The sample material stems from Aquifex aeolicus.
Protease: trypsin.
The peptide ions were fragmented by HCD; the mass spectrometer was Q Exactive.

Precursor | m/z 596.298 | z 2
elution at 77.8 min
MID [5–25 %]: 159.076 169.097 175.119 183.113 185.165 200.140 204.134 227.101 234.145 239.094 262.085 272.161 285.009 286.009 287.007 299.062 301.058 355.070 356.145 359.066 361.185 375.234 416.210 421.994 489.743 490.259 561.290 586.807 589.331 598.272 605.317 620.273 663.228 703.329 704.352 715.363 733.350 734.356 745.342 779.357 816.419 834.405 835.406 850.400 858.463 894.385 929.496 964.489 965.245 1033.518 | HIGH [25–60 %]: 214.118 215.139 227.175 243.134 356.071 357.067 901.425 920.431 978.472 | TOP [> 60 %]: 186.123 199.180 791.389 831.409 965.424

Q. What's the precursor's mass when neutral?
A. It is 1190.581 Da, since (m/z − 1.00728) × 2 gives that value.

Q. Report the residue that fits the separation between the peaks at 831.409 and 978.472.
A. The gap is 147.063, which matches phenylalanine (F), residue mass 147.068.

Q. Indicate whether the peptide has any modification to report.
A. No modification to report.

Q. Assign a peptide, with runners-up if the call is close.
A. NVFPEEIESK (98%)

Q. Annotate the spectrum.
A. 234.145 y2, 605.317 y5, 734.356 y6, 831.409 y7, 416.210 y7++, 978.472 y8, 489.743 y8++, 214.118 b2, 361.185 b3, 186.123 a2, 356.145 int. PEE, 598.272 int. PEEIE
Apparently also in the isolation window: IIADAM[Oxidation]EEVGK (2+), giving 204.134 y2, 227.175 b2, 561.290 y5, 779.357 y7, 894.385 y8, 965.424 y9